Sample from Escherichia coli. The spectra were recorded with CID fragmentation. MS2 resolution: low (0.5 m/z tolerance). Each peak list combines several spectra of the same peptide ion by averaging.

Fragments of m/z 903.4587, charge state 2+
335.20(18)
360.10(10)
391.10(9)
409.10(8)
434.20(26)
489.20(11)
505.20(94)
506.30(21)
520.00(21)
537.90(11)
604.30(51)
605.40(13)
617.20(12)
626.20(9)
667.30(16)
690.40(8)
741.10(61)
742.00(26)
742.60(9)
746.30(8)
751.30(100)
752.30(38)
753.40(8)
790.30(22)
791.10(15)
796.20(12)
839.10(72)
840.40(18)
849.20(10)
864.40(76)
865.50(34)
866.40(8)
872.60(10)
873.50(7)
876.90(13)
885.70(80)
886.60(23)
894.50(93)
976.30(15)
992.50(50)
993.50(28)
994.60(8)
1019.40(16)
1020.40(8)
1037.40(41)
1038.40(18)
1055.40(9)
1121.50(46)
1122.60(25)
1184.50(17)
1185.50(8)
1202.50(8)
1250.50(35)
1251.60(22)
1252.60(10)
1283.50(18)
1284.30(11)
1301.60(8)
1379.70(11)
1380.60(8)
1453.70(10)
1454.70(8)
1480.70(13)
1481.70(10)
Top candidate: EPVTEEEKLFVAVC(cam)R - confident, 99%
Modified residues: carbamidomethylation on C14 | Monoisotopic mass: 1804.9029 Da | From protein: Macrodomain Ori protein (maoP, P0ADN2) | Protein positions: 51-65 | Order not fixed by the main ion series: C14-R15
Annotated peaks: 335.20 = y2, 409.10 = b4-H2O, 434.20 = y3, 505.20 = y4, 506.30 = y4 isotope, 604.30 = y5, 605.40 = y5 isotope, 667.30 = b6-H2O, 690.40 = y11^2+, 741.10 = y12^2+, 751.30 = y6, 752.30 = y6 isotope, 790.30 = y13^2+, 796.20 = b7-H2O, 839.10 = y14^2+, 864.40 = y7, 865.50 = y7 isotope, 894.50 = precursor-H2O^2+, 992.50 = y8, 993.50 = y8 isotope, 1037.40 = b9-H2O, 1055.40 = b9, 1121.50 = y9, 1122.60 = y9 isotope, 1184.50 = b10-H2O, 1202.50 = b10, 1250.50 = y10, 1251.60 = y10 isotope, 1283.50 = b11-H2O, 1284.30 = b11-H2O isotope, 1301.60 = b11, 1379.70 = y11, 1380.60 = y11 isotope, 1453.70 = b13-H2O, 1480.70 = y12, 1481.70 = y12 isotope